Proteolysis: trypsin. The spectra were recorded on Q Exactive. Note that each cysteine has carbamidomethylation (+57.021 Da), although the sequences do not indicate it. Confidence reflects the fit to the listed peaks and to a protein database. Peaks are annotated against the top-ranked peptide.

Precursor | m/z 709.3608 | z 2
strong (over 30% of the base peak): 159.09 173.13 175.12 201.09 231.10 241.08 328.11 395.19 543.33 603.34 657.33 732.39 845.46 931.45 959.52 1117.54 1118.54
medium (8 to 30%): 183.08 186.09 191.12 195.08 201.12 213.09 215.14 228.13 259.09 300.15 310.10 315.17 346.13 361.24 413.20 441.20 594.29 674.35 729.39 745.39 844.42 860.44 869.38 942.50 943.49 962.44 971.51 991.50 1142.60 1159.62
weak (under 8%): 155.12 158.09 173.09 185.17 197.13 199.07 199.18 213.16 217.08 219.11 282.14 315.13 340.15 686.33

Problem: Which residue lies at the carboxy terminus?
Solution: It is lysine (K).

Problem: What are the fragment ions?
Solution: {"a2": 231.10, "b2-H2O": 241.08, "b2": 259.09, "internal-SIN": 315.17, "b3-H2O": 328.11, "b3": 346.13, "y3": 361.24, "b4-H2O": 441.20, "y5": 603.34, "b6": 686.33, "y6": 732.39, "y7": 845.46, "y8-NH3": 942.50, "y8": 959.52, "y10-NH3": 1142.60, "y10": 1159.62}

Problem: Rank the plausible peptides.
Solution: EESINLENQTLK, 99%

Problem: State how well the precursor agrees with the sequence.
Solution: The error is -1.8 ppm relative to the theoretical m/z of 709.3621.